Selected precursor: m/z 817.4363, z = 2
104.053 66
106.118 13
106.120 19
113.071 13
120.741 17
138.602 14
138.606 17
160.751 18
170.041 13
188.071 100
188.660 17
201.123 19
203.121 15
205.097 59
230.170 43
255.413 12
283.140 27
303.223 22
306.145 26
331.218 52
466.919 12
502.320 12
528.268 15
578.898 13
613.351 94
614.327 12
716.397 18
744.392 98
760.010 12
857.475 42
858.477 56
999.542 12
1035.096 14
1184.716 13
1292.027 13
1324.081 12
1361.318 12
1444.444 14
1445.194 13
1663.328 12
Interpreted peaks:
  205.097 y1 +W
  306.145 y2 +T
  331.218 b1 +[+229.1629]-T
  613.351 b4 +PGQ
  744.392 b5 +M
  857.475 b6 +L
  303.223 a1
  716.397 a5
  201.123 int VT
  283.140 int PGQ
  104.053 imm(M)
  230.170 intact tag
Best hit: [+229.1629]-TPGQMLIAGMVTW (confident)
Mods: a TMT 6/10/11-plex tag on the N-terminus | Monoisotopic mass: 1632.8571 Da | Matched intensity: 52% | Bond coverage: 6 of 12 | Neutral mass: 1632.858 Da | Specificity: one end was not made by the enzyme | Residues the ladder does not order: P2-Q4, I7-V11

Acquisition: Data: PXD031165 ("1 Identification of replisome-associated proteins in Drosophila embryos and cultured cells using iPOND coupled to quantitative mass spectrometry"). Organism: Drosophila melanogaster. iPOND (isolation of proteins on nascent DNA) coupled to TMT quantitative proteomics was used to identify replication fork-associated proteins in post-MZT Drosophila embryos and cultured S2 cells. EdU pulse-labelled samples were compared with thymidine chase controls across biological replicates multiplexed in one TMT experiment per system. Digest: trypsin. Frag. method: HCD.